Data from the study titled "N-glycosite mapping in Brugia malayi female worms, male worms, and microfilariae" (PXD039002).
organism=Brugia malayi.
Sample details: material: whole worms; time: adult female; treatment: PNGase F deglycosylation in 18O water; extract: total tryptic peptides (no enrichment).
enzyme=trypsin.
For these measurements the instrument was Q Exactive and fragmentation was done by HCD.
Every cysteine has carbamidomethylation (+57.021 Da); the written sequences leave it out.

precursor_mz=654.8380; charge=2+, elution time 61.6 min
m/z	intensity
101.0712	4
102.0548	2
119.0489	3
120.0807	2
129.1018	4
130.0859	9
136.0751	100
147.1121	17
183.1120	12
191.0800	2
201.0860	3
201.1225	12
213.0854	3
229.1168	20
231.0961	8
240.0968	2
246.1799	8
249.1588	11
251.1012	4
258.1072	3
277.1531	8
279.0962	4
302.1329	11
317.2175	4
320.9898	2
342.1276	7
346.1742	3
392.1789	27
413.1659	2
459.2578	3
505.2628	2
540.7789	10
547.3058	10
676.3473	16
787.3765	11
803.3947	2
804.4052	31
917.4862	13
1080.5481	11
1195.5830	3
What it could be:
1. LDYLQETEAVK | 0.99
Modified residues: none; Formula: C58H93N13O21; Calculated monoisotopic mass: 1307.6609 Da; Precursor error: +0.4 ppm; Intensity explained: 91%; Bonds covered: 9 of 10; Protein's organism: Brugia malayi; Precursor neutral mass: 1307.661 Da; Stretches of unproven order: T7-E8
Ion assignments: 101.07 [imm(Q)], 102.05 [imm(E)], 129.10 [y1-H2O], 130.09 [y1-NH3], 136.08 [imm(Y)], 147.11 [y1], 201.09 [int. EA], 201.12 [a2], 213.09 [int. ET-H2O], 229.12 [b2], 231.10 [int. ET], 240.10 [int. QE-H2O], 246.18 [y2], 249.16 [int. YL-CO], 251.10 [int. DY-CO], 258.11 [int. QE], 277.15 [int. YL], 279.10 [int. DY], 302.13 [int. TEA], 317.22 [y3], 392.18 [b3], 505.26 [b4], 540.78 [y9 2+], 547.31 [y5], 676.35 [y6], 787.38 [y7-NH3], 804.41 [y7], 917.49 [y8], 1080.55 [y9], 1195.58 [y10]